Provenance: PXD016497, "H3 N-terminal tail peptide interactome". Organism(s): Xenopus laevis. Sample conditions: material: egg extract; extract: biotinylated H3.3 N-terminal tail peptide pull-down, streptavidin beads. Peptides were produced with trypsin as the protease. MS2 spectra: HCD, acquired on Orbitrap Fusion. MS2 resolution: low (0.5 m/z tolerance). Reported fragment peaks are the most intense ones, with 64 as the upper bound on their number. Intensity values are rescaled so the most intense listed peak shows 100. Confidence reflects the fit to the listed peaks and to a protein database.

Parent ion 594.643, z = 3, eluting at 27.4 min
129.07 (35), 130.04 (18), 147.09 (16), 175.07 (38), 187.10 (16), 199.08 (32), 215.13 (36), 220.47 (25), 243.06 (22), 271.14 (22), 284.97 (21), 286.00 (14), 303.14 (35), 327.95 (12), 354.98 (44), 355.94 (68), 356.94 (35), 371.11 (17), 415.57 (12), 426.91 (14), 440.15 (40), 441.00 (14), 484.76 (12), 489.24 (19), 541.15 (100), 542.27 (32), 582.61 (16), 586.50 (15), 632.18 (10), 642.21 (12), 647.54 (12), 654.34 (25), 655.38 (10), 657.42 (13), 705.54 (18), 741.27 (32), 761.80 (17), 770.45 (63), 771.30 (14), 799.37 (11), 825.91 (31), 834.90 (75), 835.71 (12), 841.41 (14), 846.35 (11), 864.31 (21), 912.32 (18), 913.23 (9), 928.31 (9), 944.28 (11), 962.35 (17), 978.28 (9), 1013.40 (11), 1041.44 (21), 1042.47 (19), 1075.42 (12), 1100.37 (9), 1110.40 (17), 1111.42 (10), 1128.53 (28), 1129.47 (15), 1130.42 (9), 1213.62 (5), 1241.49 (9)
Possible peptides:
1. LEEERLAAESITHGAR, 99%
Modifications: none | Formula: C74H124N24O27 | Monoisotopic mass: 1780.9068 Da | Share of listed intensity explained: 48% | Bonds covered: 10 of 15 | From protein: MGC132396 protein (tbcb.S, Q3KPK1) | Position in protein: 150-165
Assignments: {"y1": 175.07, "y3": 303.14, "y4": 440.15, "y5": 541.15, "y5^2": 271.14, "y6": 654.34, "y7": 741.27, "y7^2": 371.11, "y14^2": 770.45, "y15^2": 834.90, "b2": 243.06, "b7": 841.41, "b8": 912.32, "b9": 1041.44, "b10": 1128.53, "b11": 1241.49, "a2": 215.13, "a11": 1213.62, "y4+i": 441.00, "y5+i": 542.27, "y6+i": 655.38, "b8+i": 913.23, "b10+i": 1129.47}